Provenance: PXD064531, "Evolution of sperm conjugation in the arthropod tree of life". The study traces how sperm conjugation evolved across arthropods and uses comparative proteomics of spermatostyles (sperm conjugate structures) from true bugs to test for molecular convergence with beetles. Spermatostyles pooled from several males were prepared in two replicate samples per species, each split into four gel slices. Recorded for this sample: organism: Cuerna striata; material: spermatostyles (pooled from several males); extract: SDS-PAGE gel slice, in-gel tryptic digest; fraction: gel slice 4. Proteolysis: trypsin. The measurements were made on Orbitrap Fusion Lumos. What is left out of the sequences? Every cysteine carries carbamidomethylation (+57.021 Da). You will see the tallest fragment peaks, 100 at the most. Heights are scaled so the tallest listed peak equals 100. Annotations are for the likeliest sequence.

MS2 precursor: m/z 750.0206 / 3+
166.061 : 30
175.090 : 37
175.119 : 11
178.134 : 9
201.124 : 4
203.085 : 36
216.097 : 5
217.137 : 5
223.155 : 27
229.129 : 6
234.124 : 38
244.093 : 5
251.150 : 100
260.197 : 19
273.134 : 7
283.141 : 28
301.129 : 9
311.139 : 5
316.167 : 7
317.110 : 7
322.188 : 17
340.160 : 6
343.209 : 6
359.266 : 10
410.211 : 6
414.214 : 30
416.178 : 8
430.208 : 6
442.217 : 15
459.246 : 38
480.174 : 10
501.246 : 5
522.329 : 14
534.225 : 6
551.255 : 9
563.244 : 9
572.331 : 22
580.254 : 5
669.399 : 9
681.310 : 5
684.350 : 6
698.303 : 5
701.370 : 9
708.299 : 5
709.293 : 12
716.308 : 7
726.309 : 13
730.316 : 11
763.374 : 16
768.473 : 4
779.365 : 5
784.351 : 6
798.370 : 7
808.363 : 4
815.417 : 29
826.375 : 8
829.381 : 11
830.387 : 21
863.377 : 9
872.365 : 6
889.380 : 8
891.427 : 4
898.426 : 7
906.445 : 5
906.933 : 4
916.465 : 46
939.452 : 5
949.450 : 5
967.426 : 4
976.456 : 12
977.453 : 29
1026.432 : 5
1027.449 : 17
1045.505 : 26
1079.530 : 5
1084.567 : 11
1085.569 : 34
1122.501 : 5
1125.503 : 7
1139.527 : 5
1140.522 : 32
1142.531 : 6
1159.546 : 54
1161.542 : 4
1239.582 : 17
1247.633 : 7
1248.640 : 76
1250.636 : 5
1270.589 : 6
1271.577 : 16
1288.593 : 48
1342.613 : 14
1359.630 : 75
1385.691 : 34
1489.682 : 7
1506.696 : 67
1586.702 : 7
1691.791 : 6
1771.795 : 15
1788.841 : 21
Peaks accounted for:
mz,ion
1359.630,y11
1506.696,y12
1159.546,y9
1288.593,y10
916.465,y7
459.246,y3
175.090,a2
203.085,b2
815.417,y6
283.141,PGQ internal
1045.505,y8
572.331,y4
1788.841,y15
322.188,y2
1271.577,y10-NH3
1771.795,b17-H2O
442.217,b5-H2O
1342.613,y11-NH3
175.119,y1
701.370,y5
1489.682,y12-NH3
316.167,b3
1142.531,y9-NH3
1691.791,y14
1270.589,y10-H2O
430.208,PGQF internal
684.350,y5-NH3
340.160,GPGQ internal
Likeliest peptide: AMLSGPGQFAENETNEIHFR
Estimated confidence: confident
Lower-ranked matches: n/a
Calculated mass: 2247.0379 Da; Explained intensity: 42%; Bond coverage: 16 of 19; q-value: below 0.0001
Probable co-eluting peptide: LHYSNDVFYVLK [z=2] - b2 251.150, y2 260.197, y3 359.266, b3 414.214, b4 501.246, y4 522.329, y5 669.399, b6 730.316, b7 829.381, b8 976.456, y9 1084.567, y10 1247.633